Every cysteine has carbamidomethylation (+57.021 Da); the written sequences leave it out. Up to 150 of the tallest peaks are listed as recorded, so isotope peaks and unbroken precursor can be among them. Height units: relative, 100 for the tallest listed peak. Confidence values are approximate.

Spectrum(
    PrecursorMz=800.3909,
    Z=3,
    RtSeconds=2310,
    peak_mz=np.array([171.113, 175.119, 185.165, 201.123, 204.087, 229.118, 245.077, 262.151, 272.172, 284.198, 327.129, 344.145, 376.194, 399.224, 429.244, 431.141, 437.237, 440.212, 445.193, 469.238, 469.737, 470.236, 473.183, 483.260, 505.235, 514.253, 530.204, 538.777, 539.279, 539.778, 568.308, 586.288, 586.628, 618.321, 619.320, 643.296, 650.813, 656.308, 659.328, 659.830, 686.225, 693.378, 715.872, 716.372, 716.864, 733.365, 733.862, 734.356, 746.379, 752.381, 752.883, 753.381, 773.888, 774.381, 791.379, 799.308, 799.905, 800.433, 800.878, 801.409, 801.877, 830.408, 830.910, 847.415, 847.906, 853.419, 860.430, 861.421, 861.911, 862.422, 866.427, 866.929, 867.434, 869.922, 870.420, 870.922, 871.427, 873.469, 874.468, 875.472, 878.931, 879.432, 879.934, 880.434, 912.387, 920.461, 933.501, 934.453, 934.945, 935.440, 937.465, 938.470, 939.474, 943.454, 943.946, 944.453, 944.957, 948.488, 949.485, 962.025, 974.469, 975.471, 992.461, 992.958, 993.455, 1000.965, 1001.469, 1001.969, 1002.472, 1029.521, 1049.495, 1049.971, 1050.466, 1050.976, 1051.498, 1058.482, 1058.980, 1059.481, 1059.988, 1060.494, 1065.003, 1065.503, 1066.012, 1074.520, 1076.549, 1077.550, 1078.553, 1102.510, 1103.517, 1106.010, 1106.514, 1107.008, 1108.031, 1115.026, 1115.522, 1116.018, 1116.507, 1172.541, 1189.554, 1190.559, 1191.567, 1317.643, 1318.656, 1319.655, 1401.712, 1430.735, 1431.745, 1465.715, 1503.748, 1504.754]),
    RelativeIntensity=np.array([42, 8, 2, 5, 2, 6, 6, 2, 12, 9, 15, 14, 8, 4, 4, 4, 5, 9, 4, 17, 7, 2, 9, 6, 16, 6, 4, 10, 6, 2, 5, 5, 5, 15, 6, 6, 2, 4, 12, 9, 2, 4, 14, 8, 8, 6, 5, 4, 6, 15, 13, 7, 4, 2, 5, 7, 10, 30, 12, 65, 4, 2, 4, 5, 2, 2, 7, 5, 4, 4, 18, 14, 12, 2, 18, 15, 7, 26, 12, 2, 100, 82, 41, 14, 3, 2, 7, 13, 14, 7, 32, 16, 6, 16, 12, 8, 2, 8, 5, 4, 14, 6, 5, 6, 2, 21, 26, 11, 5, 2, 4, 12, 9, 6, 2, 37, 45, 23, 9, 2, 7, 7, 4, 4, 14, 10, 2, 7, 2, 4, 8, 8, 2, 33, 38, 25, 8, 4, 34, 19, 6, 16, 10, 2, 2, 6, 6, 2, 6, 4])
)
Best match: AVLDDEPNDIKSQNNQIENSR (90%)
Error: +6.2 ppm; Matched intensity: 61%; Bonds covered: 17 of 20; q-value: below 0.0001; From protein: Elongator complex protein 2 (A0A7M7IT67); Order taken from the database: A1-V2, N8-D9, S12-Q13
Explained peaks:
| m/z | ion |
|---|---|
| 878.931 | y15²⁺ |
| 879.432 | y15²⁺ M+1 |
| 1058.980 | y18²⁺ M+1 |
| 171.113 | b2 |
| 879.934 | y15²⁺ M+2 |
| 1115.522 | y19²⁺ M+1 |
| 1058.482 | y18²⁺ |
| 1189.554 | y10 |
| 1115.026 | y19²⁺ |
| 1001.469 | y17²⁺ M+1 |
| 1116.018 | y19²⁺ M+2 |
| 1059.481 | y18²⁺ M+2 |
| 1000.965 | y17²⁺ |
| 1190.559 | y10 M+1 |
| 870.420 | y15-NH3²⁺ |
| 943.454 | y16²⁺ |
| 1317.643 | y11 |
| 505.235 | y4 |
| 870.922 | y15-NH3²⁺ M+1 |
| 618.321 | y5 |
| 327.129 | int PND |
| 880.434 | y15²⁺ M+3 |
| 974.469 | y8 |
| 344.145 | int LDD |
| 715.872 | y12²⁺ |
| 934.453 | y16-H2O²⁺ |
| 659.328 | y11²⁺ |
| 1049.971 | y18-NH3²⁺ |
| 1001.969 | y17²⁺ M+2 |
| 1318.656 | y11 M+1 |
| 1059.988 | y18²⁺ M+3 |
| 659.830 | y11²⁺ M+1 |
| 440.212 | int PNDI |
| 284.198 | b3 |
| 1050.466 | y18-NH3²⁺ M+1 |
| 1107.008 | y19-NH3²⁺ M+1 |
| 716.372 | y12²⁺ M+1 |
| 1106.514 | y19-NH3²⁺ |
| 376.194 | y3 |
| 175.119 | y1 |
| 871.427 | y15-NH3²⁺ M+2 |
| 860.430 | y7 |
| 229.118 | int LD |
| 514.253 | b5 |
| 975.471 | y8 M+1 |
| 643.296 | b6 |
| 245.077 | int DE |
| 992.958 | y17-NH3²⁺ M+1 |
| 1050.976 | y18-NH3²⁺ M+2 |
| 1431.745 | y12 M+1 |
| 1191.567 | y10 M+2 |
| 746.379 | y6 |
| 1430.735 | y12 |
| 619.320 | y5 M+1 |
| 568.308 | int PNDIK |
| 1002.472 | y17²⁺ M+3 |
| 992.461 | y17-NH3²⁺ |
| 201.123 | int LD-CO |
| 1172.541 | y10-NH3 |
| 830.910 | y14²⁺ M+1 |
| 399.224 | b4 |
| 1106.010 | y19-H2O²⁺ |
| 470.236 | int NNQI |
| 830.408 | y14²⁺ |
| 1319.655 | y11 M+2 |
| 650.813 | y11-NH3²⁺ |
| 993.455 | y17-NH3²⁺ M+2 |
| 262.151 | y2 |
| 869.922 | y15-H2O²⁺ |

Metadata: Derived from Nasonia vitripennis. Tissues crushed in liquid nitrogen, lysed in PBS with 0.1% SDS and protease inhibitors; 15 µg short-run SDS-PAGE, single band in-gel reduced, alkylated, trypsin-digested; label-free nanoLC-MS/MS on Q Exactive HF. Proteins were subjected to digestion with trypsin. MS used: Q Exactive HF.